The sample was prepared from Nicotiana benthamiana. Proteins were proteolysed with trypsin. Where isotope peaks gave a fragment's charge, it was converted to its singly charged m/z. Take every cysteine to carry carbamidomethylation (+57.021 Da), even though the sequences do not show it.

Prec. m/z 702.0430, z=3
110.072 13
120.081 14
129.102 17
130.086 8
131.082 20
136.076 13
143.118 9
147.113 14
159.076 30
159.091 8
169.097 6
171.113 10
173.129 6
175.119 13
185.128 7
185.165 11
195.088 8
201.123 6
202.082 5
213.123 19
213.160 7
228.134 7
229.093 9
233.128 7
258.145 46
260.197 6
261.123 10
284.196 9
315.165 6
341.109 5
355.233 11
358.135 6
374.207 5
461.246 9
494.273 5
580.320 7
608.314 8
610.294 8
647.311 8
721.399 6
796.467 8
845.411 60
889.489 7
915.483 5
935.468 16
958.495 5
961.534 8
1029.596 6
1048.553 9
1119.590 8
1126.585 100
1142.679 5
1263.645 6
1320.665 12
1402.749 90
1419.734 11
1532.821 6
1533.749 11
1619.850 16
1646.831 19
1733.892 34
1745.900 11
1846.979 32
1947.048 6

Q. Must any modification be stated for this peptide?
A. Nope.

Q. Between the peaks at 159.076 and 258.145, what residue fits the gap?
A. The interval measures 99.069 and matches valine (V), residue mass 99.068.

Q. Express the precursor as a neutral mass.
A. In daltons, 2103.107, from (m/z − 1.00728) × 3.

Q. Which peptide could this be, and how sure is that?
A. SAVLNSLVGHPALPTGEGGATR
Estimated confidence: 99%
Other candidates: none

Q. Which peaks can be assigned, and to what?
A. 1126.585: y12, 845.411: y9, 258.145: b3, 1733.892: y18, 1846.979: y19, 159.076: b2, 131.082: a2, 1619.850: y17, 110.072: immonium H, 175.119: y1, 1320.665: y14, 1419.734: y15, 185.165: int. VL-CO, 171.113: int. AV, 143.118: int. AV-CO, 461.246: y5, 284.196: int. AVL, 647.311: y7, 195.088: int. GH, 228.134: int. LN, 213.160: int. VL, 185.128: int. AL, 315.165: int. LNS, 169.097: int. PA, 1263.645: y13, 201.123: int. SL, 1532.821: y16, 173.129: int. SL-CO, 958.495: y10, 202.082: int. NS, 915.483: y19-NH3^2

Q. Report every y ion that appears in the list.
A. y1, y5, y7, y9, y10, y12, y13, y14, y15, y16, y17, y18 and y19.

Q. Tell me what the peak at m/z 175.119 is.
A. m/z 175.119 is y1: the last residue (R), charge 1+.

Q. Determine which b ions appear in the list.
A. b2 and b3.

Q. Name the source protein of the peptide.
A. dynamin GTPase (LOC104223654, A0A1U7W067, Nicotiana sylvestris), residues 51 to 72 (not unique: other genes encoding it, 2).